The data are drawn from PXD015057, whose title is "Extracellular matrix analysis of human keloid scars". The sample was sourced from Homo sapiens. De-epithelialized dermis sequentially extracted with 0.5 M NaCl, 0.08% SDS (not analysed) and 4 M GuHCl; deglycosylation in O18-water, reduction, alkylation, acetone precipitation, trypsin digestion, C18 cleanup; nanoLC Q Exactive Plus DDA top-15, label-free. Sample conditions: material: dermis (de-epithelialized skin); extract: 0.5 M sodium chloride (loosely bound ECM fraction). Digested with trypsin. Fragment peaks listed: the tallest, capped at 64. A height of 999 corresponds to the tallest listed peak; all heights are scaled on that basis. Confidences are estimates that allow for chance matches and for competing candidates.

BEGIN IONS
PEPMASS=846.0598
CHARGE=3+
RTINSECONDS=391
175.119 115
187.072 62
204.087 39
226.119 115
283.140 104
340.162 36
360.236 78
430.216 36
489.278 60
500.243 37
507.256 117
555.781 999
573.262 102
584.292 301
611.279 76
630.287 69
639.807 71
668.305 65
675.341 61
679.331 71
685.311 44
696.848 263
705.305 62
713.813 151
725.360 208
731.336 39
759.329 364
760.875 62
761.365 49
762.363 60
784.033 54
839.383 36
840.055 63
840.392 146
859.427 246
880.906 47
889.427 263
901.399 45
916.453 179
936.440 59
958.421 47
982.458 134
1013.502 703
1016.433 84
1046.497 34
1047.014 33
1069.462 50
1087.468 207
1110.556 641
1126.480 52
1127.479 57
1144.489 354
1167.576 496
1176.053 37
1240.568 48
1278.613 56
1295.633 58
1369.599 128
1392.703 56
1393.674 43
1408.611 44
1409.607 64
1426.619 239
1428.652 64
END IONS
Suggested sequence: GESGNKGEP(ox)GSAGPQGPPGPSGEEGKR, favoured, 70%; alternatively other, outside chance, 30%
Neutral mass: 2535.158 Da
Marked peaks: 175.119 = y1, 360.236 = y3, 489.278 = y4, 675.341 = y6, 859.427 = y8, 430.216 = y8++, 916.453 = y9, 1013.502 = y10, 507.256 = y10++, 1110.556 = y11, 555.781 = y11++, 1167.576 = y12, 584.292 = y12++, 1295.633 = y13, 696.848 = y14++, 725.360 = y15++, 760.875 = y16++, 889.427 = y19++, 982.458 = y21++, 1046.497 = y22++, 187.072 = b2, 573.262 = b6, 630.287 = b7, 759.329 = b8, 1016.433 = b11, 1087.468 = b12, 1144.489 = b13, 1369.599 = b15, 1426.619 = b16, 713.813 = b16++, 839.383 = b19++, 1278.613 = y13-NH3, 639.807 = y13-NH3++, 880.906 = y19-NH3++, 1069.462 = b12-H2O, 1126.480 = b13-H2O, 1408.611 = b16-H2O, 1409.607 = b16-NH3, 705.305 = b16-NH3++, 731.336 = a8, 840.055 = p-H2O+++, 840.392 = p-NH3+++, 226.119 = internal-PQ, 283.140 = internal-GPQ, 340.162 = internal-GPQG, 1127.479 = b13-H2O isotope